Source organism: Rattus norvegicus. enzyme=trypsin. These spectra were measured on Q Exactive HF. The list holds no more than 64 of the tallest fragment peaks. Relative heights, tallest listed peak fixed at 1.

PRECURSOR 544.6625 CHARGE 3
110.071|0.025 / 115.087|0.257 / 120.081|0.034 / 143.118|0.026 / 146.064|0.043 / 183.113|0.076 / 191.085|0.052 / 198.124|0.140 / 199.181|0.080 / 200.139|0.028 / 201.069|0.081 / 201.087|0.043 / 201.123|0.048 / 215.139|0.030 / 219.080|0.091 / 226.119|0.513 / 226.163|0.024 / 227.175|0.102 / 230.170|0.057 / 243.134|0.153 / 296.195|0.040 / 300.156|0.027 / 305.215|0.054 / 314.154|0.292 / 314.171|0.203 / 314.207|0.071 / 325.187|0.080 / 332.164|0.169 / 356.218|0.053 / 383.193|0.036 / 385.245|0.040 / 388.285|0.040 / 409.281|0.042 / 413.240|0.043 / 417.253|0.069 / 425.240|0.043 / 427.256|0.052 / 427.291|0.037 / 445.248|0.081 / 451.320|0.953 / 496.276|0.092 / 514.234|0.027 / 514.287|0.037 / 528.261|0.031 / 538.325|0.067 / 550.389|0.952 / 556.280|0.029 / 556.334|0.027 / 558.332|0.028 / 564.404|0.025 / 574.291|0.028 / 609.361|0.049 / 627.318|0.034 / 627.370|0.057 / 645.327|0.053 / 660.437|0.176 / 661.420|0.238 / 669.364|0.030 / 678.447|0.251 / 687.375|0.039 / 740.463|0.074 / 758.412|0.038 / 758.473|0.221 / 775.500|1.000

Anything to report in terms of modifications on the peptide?
Yes, the peptide carries a TMTpro tag on K12.

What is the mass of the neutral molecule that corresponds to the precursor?
Computed: 1630.966 Da. Method: (m/z − 1.00728) × 3.

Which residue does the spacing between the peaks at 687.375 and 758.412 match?
gap=71.037; residue=alanine (A); residue mass=71.037

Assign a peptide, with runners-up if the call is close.
MSLILEAVPQVK(tmtpro) (high)

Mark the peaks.
775.500 y4
451.320 y1
550.389 y2
226.119 int PQ
314.154 b3-H2O
678.447 y3
661.420 y3-NH3
758.473 y4-NH3
314.171 int LEA
660.437 y3-H2O
332.164 b3
243.134 int LE
198.124 int PQ-CO
227.175 int LI
219.080 b2
201.069 b2-H2O
445.248 b4
199.181 int LI-CO
325.187 int VPQ
183.113 int SL-H2O
314.207 int SLI
417.253 a4
305.215 intact tag
356.218 int ILE
427.256 int ILEA
191.085 a2
201.123 int SL
201.087 int EA
413.240 int LEAV
296.195 int SLI-H2O
687.375 b6
758.412 b7
427.291 int SLIL
669.364 b6-H2O
215.139 int LE-CO
558.332 b5
300.156 int EAV
226.163 y1++

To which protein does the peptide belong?
GMP reductase 1 (Gmpr, Q9Z244), residues 113 to 124.

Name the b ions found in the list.
b2, b3, b4, b5, b6 and b7.

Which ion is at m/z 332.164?
The ion b3 accounts for m/z 332.164: the first 3 residues (MSL), charge 1+.

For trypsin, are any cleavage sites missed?
None.